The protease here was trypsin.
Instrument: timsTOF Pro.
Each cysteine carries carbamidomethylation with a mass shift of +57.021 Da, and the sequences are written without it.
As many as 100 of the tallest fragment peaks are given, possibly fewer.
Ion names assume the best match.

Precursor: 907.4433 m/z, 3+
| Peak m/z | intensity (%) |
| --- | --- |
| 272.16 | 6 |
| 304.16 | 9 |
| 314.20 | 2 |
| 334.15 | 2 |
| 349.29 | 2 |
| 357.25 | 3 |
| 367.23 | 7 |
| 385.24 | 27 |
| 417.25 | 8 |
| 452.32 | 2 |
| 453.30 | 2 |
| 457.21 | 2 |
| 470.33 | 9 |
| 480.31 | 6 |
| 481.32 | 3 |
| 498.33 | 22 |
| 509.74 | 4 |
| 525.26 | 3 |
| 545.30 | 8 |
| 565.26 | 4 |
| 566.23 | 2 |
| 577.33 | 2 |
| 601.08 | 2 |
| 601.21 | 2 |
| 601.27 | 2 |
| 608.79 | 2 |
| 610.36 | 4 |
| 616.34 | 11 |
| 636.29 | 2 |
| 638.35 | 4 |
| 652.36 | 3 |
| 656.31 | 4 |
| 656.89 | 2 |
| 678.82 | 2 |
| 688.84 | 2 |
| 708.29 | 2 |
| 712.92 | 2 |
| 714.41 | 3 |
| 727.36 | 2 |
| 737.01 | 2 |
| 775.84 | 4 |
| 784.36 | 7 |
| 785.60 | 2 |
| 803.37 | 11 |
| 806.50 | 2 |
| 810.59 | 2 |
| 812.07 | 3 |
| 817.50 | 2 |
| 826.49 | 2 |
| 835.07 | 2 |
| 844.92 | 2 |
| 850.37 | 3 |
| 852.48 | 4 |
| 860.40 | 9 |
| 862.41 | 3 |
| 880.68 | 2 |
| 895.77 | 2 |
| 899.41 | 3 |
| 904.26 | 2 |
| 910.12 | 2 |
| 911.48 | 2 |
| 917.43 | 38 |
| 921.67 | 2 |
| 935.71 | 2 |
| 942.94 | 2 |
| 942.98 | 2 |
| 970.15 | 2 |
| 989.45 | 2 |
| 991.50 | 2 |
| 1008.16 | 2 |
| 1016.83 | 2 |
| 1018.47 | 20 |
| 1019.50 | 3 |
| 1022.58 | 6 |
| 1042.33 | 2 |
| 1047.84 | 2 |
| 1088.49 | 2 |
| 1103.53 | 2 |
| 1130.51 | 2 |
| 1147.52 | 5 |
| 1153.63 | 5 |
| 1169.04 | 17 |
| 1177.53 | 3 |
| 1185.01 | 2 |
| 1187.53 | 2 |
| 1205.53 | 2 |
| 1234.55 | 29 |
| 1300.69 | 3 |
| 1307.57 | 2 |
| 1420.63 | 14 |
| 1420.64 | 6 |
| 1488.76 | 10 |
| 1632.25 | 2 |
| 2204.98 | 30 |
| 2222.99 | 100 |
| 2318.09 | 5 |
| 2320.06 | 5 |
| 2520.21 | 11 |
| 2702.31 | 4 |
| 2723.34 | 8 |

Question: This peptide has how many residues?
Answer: A total of 24 residues.

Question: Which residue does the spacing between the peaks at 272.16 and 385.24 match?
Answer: Observed 113.08, residue mass 113.08, matched to leucine or isoleucine (L/I).

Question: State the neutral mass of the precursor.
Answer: With 1.00728 as the proton mass, (m/z − 1.00728) × 3 = 2719.308 Da.

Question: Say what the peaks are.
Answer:
mz,ion
304.16,y2
417.25,y3
545.30,y4
616.34,y5
860.40,y7
917.43,y8
1018.47,y9
509.74,y9++
1147.52,y10
1234.55,y11
1420.64,y12
784.36,y13++
2222.99,y19
2520.21,y22
272.16,b3
385.24,b4
498.33,b5
852.48,b8
1022.58,b10
1153.63,b11
1300.69,b12
727.36,y6-H2O
899.41,y8-H2O
1130.51,y10-NH3
565.26,y10-H2O++
775.84,y13-NH3++
2204.98,y19-H2O
2318.09,y20-H2O
367.23,b4-H2O
480.31,b5-H2O
470.33,a5
334.15,int(FW)
525.26,int(PQEGI)
656.31,int(PQEGIM)

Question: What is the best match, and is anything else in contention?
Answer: SIALLPQEGIMFWSETGDEAQIER (0.99)

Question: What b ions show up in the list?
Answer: b3, b4, b5, b8, b10, b11 and b12.